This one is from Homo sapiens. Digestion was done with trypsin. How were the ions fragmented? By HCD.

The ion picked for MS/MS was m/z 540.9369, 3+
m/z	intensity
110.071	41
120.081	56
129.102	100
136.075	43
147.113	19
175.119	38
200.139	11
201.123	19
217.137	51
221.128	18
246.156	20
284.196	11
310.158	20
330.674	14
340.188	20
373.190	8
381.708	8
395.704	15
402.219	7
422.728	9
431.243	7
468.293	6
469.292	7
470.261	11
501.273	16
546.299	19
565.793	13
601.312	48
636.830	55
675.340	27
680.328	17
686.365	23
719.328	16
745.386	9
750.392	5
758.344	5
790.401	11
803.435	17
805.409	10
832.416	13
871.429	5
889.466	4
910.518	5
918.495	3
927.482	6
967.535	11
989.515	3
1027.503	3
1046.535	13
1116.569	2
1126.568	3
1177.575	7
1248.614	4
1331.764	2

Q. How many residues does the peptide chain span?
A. A total of 15 residues.

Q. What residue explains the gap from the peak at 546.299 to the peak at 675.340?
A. The match is glutamate (E): gap 129.041, residue mass 129.043.

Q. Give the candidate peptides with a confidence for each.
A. MLQAMGWKEGSGLGR
Reliability: 99%

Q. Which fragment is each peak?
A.
217.14 a2
175.12 y1
675.34 y7
546.30 y6
680.33 y13-NH3²⁺
803.44 y8
1046.54 y10
745.39 y14²⁺
373.19 b3
402.22 y8²⁺
1177.58 y11
1248.61 y12
989.52 y9

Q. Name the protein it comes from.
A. RNA-binding protein 10 (RBM10, P98175), residues 865 to 879.

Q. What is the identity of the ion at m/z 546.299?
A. m/z 546.299 is identified as y6, representing the last 6 residues (GSGLGR), charge 1+.